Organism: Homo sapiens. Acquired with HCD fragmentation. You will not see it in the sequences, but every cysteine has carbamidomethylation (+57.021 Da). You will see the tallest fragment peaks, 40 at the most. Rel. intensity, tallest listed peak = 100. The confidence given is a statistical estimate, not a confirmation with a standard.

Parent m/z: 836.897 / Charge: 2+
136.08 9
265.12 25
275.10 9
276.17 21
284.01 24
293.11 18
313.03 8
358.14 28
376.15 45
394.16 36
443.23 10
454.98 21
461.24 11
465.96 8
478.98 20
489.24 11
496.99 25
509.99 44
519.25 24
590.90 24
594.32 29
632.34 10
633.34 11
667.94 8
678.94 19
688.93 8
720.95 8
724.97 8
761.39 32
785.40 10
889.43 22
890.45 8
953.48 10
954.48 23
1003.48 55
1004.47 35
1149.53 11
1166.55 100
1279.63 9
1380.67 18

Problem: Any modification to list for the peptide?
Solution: No reportable modification.

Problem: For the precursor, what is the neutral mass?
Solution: 1671.779 Da, which is the difference m/z − 1.00728 multiplied by 2.

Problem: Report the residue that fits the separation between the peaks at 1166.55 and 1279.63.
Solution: The residue matching the gap of 113.08 is leucine or isoleucine (L/I), residue mass 113.08.

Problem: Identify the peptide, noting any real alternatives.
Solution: EYTIYNQELNETR (very strong)

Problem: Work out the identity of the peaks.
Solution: [(1166.55, "y9"), (1003.48, "y8"), (376.15, "b3-H2O"), (394.16, "b3"), (761.39, "y6"), (265.12, "a2"), (519.25, "y4"), (889.43, "y7"), (276.17, "y2"), (293.11, "b2"), (1380.67, "y11"), (1149.53, "y9-NH3"), (489.24, "b4-H2O"), (632.34, "y5"), (1279.63, "y10"), (136.08, "Imm-Y"), (275.10, "b2-H2O")]

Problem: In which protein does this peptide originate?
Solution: Structural maintenance of chromosomes protein 3 (SMC3, Q9UQE7), residues 224 to 236.